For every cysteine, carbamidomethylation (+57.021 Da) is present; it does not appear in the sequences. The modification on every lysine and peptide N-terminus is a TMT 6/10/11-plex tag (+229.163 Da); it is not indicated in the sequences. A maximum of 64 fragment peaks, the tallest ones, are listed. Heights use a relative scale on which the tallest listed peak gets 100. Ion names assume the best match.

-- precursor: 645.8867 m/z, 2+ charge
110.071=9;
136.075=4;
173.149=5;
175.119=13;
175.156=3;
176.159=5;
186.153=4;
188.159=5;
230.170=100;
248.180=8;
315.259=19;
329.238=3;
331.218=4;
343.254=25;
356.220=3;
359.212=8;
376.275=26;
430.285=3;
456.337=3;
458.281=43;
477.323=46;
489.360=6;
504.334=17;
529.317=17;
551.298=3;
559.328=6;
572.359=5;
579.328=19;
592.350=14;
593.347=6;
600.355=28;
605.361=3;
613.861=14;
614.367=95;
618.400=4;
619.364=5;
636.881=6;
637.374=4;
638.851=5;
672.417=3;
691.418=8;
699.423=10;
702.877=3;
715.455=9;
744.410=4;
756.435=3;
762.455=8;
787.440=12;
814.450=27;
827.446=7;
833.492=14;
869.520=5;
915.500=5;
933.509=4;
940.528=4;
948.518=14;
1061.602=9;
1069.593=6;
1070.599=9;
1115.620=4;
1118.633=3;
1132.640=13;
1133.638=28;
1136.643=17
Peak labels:
m/z 376.275: y1 +K
m/z 477.323: y2 +T
m/z 592.350: y3 +D
m/z 691.418: y4 +V
m/z 762.455: y5 +A
m/z 833.492: y6 +A
m/z 948.518: y7 +D
m/z 343.254: b1 +L
m/z 458.281: b2 +D
m/z 529.317: b3 +A
m/z 600.355: b4 +A
m/z 699.423: b5 +V
m/z 814.450: b6 +D
m/z 915.500: b7 +T
m/z 315.259: a1
m/z 430.285: a2
m/z 572.359: a4
m/z 636.881: precursor-H2O²⁺
m/z 637.374: precursor-NH3²⁺
m/z 230.170: cleaved tag
Best match: LDAAVDTK
Conf.: confident, 99%
Chemical formula: C51[13C]8H101N11[15N]2O18; Monoisotopic mass: 1289.7597 Da; Cleavages seen: 7 of 7; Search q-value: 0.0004; Precursor neutral mass: 1289.759 Da; Order taken from the database: none

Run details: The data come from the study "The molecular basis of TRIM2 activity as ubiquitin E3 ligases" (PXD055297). Species listed for the study: Homo sapiens and Mus musculus. The sample: method: TMT isobaric labelling, high pH reversed-phase fractionation, nanoLC-MS/MS DDA; fraction: fraction 11. Digestion: trypsin. How were the ions fragmented? By HCD.